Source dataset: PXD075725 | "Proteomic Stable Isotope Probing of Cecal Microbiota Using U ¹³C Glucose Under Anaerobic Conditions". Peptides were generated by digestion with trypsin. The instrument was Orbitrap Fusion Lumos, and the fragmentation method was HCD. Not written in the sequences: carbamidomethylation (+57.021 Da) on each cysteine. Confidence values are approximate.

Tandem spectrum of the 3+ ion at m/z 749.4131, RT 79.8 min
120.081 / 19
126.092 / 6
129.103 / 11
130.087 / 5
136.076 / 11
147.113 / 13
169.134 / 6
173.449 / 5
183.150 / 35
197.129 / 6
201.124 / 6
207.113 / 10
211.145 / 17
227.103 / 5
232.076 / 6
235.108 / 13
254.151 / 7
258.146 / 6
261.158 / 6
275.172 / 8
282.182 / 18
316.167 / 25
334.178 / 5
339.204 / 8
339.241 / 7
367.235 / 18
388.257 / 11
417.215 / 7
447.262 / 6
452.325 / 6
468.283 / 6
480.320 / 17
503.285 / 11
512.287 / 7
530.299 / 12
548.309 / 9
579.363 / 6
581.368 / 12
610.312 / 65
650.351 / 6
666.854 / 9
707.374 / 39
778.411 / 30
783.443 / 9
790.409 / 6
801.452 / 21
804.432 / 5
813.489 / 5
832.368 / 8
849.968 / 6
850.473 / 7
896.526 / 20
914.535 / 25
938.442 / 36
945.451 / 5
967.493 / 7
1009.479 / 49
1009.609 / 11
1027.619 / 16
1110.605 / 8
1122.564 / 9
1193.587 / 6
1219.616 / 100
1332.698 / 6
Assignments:
120.081,imm. F
129.103,y1-H2O
130.087,y1-NH3
147.113,y1
169.134,PV-CO internal
183.150,LP-CO internal
197.129,PV internal
207.113,a2
211.145,LP internal
232.076,AC internal
235.108,b2
254.151,PVG internal
258.146,y2-NH3
275.172,y2
282.182,PIA internal
316.167,b3-H2O
334.178,b3
367.235,PVGL internal
388.257,y3
447.262,b4
480.320,PVGLL internal
503.285,y4
530.299,b5-H2O
548.309,b5
610.312,y11^2
650.351,y5
666.854,y12^2
707.374,y6
778.411,y7
783.443,b8-H2O
801.452,b8
849.968,y16^2
850.473,y16^2+i
896.526,b9-H2O
914.535,b9
938.442,y8
1009.479,y9
1009.609,b10-H2O
1027.619,b10
1122.564,y10
1219.616,y11
1332.698,y12
Candidates:
  FSVLTPVGLLPIACAGFDIQK [99%]
Calculated monoisotopic mass: 2245.2181 Da | Explained intensity: 84% | Cleavages seen: 17 of 20 | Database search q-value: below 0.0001 | Order taken from the database: F1-S2, P6-G8